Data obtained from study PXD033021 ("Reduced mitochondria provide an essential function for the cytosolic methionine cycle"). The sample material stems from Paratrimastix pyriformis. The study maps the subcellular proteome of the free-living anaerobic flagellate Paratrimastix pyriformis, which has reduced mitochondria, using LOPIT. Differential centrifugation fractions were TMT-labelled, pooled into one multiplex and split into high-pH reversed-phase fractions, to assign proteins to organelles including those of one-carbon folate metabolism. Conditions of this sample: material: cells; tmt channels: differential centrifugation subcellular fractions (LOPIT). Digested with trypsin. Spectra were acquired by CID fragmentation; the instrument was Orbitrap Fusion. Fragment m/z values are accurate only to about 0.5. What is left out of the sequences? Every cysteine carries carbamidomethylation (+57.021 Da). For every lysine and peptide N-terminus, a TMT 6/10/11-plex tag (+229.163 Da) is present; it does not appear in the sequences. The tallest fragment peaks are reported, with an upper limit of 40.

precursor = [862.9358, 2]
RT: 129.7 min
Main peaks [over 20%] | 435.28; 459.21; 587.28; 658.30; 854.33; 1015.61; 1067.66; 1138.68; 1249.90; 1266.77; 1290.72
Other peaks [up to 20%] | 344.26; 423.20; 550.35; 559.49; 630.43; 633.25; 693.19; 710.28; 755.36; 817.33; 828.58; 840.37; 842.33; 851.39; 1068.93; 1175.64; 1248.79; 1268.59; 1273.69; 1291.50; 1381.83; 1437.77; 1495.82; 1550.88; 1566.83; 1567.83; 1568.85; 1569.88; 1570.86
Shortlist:
1. NDQAPLFCDFLR, probability 99%
Chemical formula: C74[13C]4H118N19[15N]O22S | Monoisotopic mass: 1723.8555 Da | Precursor error: +0.9 ppm | Bonds covered: 10 of 11 | Species: Paratrimastix pyriformis | Observed mass: 1723.857 Da | Order not shown by the fragments: L6-F7
Annotated peaks: 854.33 parent-H2O++; 459.21 b2+; 1067.66 y8+; 1290.72 b9+; 1266.77 y10+; 435.28 y3+; 658.30 b4+; 587.28 b3+; 1138.68 y9+; 1015.61 b7+; 344.26 b1+; 1550.88 b11+; 630.43 a4+; 840.37 y6-NH3+; 1381.83 y11+; 1248.79 y10-H2O+; 710.28 y5+; 1437.77 b10+; 1175.64 b8+; 550.35 y4+; 693.19 y5-NH3+; 755.36 b5+; 851.39 b6-NH3+; 1273.69 b9-NH3+; 559.49 a3+